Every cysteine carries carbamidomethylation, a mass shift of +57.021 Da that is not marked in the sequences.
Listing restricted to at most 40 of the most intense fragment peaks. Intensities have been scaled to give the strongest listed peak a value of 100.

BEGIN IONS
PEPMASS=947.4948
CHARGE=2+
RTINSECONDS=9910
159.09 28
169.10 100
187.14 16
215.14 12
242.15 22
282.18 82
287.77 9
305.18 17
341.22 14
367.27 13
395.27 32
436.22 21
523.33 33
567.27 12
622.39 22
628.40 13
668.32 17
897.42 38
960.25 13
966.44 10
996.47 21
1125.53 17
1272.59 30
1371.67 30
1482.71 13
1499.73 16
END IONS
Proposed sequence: PAILQVFEVGTATMMSAK 99%
PTMs: none
Chemical formula: C84H140N20O25S2
Precursor error: +0.6 ppm
Explained intensity: 84%
Bonds covered: 12 of 17
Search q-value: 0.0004
Protein: sn-glycerol-3-phosphate-binding periplasmic protein UgpB (ugpB, Q1LLP2)
Residues: 83-100
Protein's organism: Cupriavidus metallidurans
Neutral mass: 1892.975 Da
Specificity: one end was not made by the enzyme
Fragment matches: b2 = 169.10, int(LQ) = 242.15, b3 = 282.18, y3 = 305.18, int(LQV) = 341.22, a4 = 367.27, b4 = 395.27, y4 = 436.22, b5 = 523.33, y5 = 567.27, b6 = 622.39, y6 = 668.32, y9 = 897.42, y10 = 996.47, y11 = 1125.53, y12 = 1272.59, y13 = 1371.67, y14-NH3 = 1482.71, y14 = 1499.73

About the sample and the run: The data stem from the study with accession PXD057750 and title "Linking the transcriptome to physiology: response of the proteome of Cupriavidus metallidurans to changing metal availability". The sample was obtained from Cupriavidus metallidurans CH34. Recorded for this sample: medium: Tris-buffered mineral salt medium with sodium gluconate. The digesting enzyme was trypsin. Instrument: Orbitrap Exploris 480, HCD.